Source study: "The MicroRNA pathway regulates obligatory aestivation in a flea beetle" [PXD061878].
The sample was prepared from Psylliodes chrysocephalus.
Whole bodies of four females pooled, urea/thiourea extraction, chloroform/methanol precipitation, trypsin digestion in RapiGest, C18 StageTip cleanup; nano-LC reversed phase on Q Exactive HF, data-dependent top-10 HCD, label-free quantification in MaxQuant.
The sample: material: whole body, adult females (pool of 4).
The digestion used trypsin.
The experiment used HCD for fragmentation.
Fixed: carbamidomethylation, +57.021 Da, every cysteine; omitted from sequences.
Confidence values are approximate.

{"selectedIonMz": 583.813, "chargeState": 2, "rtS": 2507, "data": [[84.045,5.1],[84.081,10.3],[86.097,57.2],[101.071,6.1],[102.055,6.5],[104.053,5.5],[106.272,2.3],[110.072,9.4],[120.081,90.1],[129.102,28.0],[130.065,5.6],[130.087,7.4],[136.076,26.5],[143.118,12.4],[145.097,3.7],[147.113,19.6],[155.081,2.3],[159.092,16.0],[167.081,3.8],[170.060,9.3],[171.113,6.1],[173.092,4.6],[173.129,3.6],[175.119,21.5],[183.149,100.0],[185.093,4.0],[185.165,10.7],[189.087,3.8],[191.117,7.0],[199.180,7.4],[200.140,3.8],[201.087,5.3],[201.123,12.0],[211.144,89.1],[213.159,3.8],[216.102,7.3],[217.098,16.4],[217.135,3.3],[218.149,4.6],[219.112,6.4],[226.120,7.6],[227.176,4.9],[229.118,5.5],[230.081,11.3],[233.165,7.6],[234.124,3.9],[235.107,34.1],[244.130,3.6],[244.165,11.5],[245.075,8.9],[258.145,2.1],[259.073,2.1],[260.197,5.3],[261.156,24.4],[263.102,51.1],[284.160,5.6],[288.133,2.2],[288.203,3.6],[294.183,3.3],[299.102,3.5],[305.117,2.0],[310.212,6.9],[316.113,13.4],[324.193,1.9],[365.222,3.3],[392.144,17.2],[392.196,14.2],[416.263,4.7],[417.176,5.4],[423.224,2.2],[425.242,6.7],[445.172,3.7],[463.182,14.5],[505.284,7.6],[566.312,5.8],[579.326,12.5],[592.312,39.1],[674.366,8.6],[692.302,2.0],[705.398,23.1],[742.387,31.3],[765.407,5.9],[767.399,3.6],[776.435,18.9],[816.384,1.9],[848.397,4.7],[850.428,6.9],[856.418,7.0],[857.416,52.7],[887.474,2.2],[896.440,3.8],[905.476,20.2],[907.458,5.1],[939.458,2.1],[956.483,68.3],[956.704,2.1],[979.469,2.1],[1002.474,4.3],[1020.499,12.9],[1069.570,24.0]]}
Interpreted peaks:
| m/z | ion |
|---|---|
| 183.149 | a2 |
| 211.144 | b2 |
| 956.483 | y7 |
| 86.097 | immonium L/I |
| 857.416 | y6 |
| 742.387 | y5 |
| 136.076 | immonium Y |
| 1069.570 | y8 |
| 175.119 | y1 |
| 579.326 | y4 |
| 310.212 | b3 |
| 425.242 | b4 |
| 101.071 | immonium Q |
| 84.045 | immonium Q-NH3 |
| 416.263 | y3 |
| 288.203 | y2 |
| 939.458 | y7-NH3 |
Potential peptides:
  PLVDYYQIR, probability 99%
Elemental formula: C55H83N13O15
Calculated monoisotopic mass: 1165.6132 Da
Intensity explained: 39%
Source protein: Adenylate kinase (Ak2, A0A9P0CNT8)
Species: Psylliodes chrysocephalus
Precursor neutral mass: 1165.611 Da